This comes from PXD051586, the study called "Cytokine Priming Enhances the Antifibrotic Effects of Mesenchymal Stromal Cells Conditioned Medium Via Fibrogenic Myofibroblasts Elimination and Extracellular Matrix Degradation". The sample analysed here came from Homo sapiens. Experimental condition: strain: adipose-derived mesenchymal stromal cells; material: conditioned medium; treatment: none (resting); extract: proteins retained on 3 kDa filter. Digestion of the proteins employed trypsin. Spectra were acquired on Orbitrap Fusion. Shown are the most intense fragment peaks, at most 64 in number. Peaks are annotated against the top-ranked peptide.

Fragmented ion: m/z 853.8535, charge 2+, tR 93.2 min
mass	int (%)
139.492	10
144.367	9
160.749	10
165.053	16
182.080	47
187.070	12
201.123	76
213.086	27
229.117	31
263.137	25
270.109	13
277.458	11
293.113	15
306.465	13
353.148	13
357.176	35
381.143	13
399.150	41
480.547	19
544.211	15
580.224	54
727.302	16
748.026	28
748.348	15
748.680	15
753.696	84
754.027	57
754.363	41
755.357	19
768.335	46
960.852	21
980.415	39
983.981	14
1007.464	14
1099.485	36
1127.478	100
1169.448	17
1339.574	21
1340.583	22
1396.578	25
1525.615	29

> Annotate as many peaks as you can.
182.080 y1, 580.224 y5, 727.302 y6, 229.117 b2, 357.176 b3, 768.335 b6, 980.415 b8, 1127.478 b9, 1339.574 b11, 1396.578 b12, 1525.615 b13, 293.113 y2-18, 201.123 a2, 1099.485 a9, 187.070 internal GE, 213.086 internal PD, 270.109 internal PDG, 399.150 internal PDGE, 1340.583 b11 isotope

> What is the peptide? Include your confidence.
DLQLC[+58.0055]HPDFPDGEY
Estimated confidence: 99%

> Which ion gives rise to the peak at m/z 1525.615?
The ion b13 accounts for m/z 1525.615: the first 13 residues (DLQLCHPDFPDGE), charge 1+.

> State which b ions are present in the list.
b2, b3, b6, b8, b9, b11, b12 and b13.